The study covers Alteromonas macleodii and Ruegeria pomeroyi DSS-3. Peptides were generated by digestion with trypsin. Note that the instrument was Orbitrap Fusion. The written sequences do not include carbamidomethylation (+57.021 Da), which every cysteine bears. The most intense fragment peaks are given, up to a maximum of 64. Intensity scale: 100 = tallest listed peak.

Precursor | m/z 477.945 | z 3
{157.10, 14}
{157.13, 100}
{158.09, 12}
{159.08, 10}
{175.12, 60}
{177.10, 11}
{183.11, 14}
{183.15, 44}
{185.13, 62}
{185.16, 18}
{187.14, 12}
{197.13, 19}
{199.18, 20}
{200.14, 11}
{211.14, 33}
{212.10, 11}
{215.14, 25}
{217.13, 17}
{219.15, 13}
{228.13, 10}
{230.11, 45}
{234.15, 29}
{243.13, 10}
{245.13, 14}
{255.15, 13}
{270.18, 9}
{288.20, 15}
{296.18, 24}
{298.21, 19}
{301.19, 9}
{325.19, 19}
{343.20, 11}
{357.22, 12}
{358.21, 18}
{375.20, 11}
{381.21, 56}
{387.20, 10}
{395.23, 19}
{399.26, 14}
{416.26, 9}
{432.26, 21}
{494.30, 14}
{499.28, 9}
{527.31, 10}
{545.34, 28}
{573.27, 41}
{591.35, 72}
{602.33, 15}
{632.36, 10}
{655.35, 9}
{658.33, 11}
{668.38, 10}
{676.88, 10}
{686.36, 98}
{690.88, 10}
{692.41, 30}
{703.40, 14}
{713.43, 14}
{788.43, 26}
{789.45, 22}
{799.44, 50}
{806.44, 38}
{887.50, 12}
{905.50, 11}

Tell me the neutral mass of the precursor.
Take the m/z, subtract 1.00728, multiply what remains by 3, and you get 1430.813 Da.

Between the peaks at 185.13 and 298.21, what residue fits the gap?
The gap is 113.08, which matches leucine or isoleucine (L/I), residue mass 113.08.

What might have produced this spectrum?
ALITQVGGTPIFSK
ID confidence: 99%

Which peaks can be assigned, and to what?
157.13 (a2), 185.13 (b2), 234.15 (y2), 296.18 (y5²⁺), 298.21 (b3), 325.19 (int(ITQ-H2O)), 343.20 (int(ITQ)), 358.21 (int(PIF)), 381.21 (y3), 399.26 (b4), 494.30 (y4), 527.31 (b5), 591.35 (y5), 692.41 (y6), 788.43 (y8-H2O), 806.44 (y8), 887.50 (y9-H2O), 905.50 (y9)

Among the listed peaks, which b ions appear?
b2, b3, b4 and b5.

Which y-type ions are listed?
y2, y3, y4, y5, y6, y8 and y9.